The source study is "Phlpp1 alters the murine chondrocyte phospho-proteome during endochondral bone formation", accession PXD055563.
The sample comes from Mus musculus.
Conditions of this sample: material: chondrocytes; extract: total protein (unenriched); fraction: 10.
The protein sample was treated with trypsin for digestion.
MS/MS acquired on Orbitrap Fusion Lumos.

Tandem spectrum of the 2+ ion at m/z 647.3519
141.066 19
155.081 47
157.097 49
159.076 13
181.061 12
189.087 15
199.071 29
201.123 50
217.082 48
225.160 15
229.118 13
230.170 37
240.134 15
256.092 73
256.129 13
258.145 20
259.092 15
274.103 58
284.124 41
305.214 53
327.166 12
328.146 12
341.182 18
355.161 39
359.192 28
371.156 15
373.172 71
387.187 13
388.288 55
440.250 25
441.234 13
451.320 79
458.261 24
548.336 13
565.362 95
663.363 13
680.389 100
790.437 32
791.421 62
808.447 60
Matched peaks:
141.066,internal-GT-H2O
157.097,b(2)
159.076,internal-GT
189.087,internal-TD-CO
199.071,internal-TD-H2O
201.123,internal-DI-CO
217.082,internal-TD
229.118,internal-DI
240.134,b(3)-H2O
256.092,internal-GTD-H2O
258.145,b(3)
274.103,internal-GTD
305.214,intact tag
355.161,b(4)-H2O
373.172,b(4)
387.187,internal-GTDI
451.320,y(1)
548.336,y(2)-NH3
565.362,y(2)
663.363,y(3)-NH3
680.389,y(3)
790.437,y(4)-H2O
791.421,y(4)-NH3
808.447,y(4)
Rank 1: VGTDIQDNK[TMTpro] (99%)
Calculated mass: 1292.6897 Da
Error: -0.3 ppm
Matched intensity: 73%
Cleavages seen: 7 of 8
Source protein: Farnesyl pyrophosphate synthase (Fdps, Q920E5)
Location: 258-266